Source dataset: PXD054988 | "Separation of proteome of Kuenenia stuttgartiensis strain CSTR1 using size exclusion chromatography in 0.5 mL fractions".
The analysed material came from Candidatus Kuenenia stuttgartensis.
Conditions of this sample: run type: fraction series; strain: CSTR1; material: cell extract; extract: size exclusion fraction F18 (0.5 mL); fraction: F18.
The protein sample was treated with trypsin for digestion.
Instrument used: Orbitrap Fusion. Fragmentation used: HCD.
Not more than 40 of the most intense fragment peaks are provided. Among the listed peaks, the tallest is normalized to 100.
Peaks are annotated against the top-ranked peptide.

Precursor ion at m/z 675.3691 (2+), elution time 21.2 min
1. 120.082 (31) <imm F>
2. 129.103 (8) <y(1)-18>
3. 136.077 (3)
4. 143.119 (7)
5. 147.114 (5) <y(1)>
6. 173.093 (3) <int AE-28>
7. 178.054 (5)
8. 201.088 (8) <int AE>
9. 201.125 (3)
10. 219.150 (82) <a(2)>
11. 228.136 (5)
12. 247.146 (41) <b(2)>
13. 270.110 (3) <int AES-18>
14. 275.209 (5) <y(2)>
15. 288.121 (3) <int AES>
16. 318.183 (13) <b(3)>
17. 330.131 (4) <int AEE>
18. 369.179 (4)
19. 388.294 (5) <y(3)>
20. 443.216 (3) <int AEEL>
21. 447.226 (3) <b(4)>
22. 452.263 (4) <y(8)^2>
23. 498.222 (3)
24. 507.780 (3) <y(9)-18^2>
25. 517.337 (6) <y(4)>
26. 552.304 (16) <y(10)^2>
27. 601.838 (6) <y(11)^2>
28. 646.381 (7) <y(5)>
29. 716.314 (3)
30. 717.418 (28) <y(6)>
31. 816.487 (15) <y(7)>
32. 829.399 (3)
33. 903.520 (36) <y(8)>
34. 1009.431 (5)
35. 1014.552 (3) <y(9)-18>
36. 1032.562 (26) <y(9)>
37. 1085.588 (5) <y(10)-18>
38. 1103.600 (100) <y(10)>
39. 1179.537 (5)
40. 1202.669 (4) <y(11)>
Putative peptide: FVAESVAEELKK, probability 0.99
PTMs: none; Chemical formula: C61H100N14O20; Theoretical neutral mass: 1348.7238 Da; Error: -0.1 ppm; Intensity explained: 91%; Bonds covered: 11 of 11; Protein: uroporphyrinogen-III C-methyltransferase (cobA, Q1Q2H6); Species: Kuenenia stuttgartiensis; Precursor neutral mass: 1348.724 Da